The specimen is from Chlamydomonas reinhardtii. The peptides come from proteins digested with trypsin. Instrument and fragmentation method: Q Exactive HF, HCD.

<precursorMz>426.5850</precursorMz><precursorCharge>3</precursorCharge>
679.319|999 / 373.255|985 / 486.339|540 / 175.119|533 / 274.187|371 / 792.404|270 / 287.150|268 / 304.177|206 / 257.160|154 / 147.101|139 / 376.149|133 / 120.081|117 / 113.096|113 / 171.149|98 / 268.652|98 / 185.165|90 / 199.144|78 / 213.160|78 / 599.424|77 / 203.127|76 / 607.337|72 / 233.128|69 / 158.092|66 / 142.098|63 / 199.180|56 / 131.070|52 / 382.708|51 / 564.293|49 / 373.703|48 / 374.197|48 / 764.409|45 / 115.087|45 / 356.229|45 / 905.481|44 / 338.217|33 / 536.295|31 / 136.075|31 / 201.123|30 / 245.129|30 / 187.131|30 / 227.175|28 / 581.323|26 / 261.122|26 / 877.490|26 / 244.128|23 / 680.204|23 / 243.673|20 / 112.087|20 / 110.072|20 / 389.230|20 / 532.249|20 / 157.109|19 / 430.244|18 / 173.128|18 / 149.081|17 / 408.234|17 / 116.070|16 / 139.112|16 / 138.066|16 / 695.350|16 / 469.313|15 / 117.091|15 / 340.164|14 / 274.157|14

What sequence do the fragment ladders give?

The uncharged mass of the precursor at m/z 426.5850 (3+) is 1276.733 Da.

Reading from the C-terminal end, the y series starts at water plus a proton (19.018):
y1 175.119: +156.101 = R
y2 274.187: +99.068 = V
y3 373.255: +99.068 = V
y4 486.339: +113.084 = L/I
y5 599.424: +113.085 = L/I
Subtracting the last y ion from MH+: 678.32 = a gap, left open

Reading the b ions from the N-terminus, with a proton (1.007) as the start:
b2 304.177: +303.170 = tentatively F + R, order unknown
b4 564.293: +260.116 = tentatively L/I + M(+15.99), or P + Y, order unknown
b5 679.319: +115.026 = D
b6 792.404: +113.085 = L/I
b7 905.481: +113.077 = L/I
How far from the last b ion to MH+ minus water? 354.25 = a gap, left open

From these steps alone: <303.170><260.116>DLLVVR. Leu and Ile weigh the same, so both are written L.

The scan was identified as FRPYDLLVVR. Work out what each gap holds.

- FR: calculated 303.170, observed 303.170
- PY: calculated 260.116, observed 260.116
The peptide's calculated mass is 1276.729 Da.

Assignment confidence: 99%
Interpreted peaks: 112.087 R-NH3 immonium, 120.081 F immonium, 136.075 Y immonium, 157.109 y1-H2O+, 158.092 y1-NH3+, 171.149 int. VV-CO, 175.119 y1+, 185.165 int. LV-CO, 187.131 y3++, 199.144 int. VV, 199.180 int. LL-CO, 213.160 int. LV, 227.175 int. LL, 233.128 int. PY-CO, 243.673 y4++, 257.160 y2-NH3+, 261.122 int. PY, 274.187 y2+, 287.150 b2-NH3+, 304.177 b2+, 340.164 b5++, 356.229 y3-NH3+, 373.255 y3+, 376.149 int. PYD, 469.313 y4-NH3+, 486.339 y4+, 532.249 int. RPYD, 536.295 a4+, 564.293 b4+, 599.424 y5+, 679.319 b5+, 764.409 a6+, 792.404 b6+, 877.490 a7+, 905.481 b7+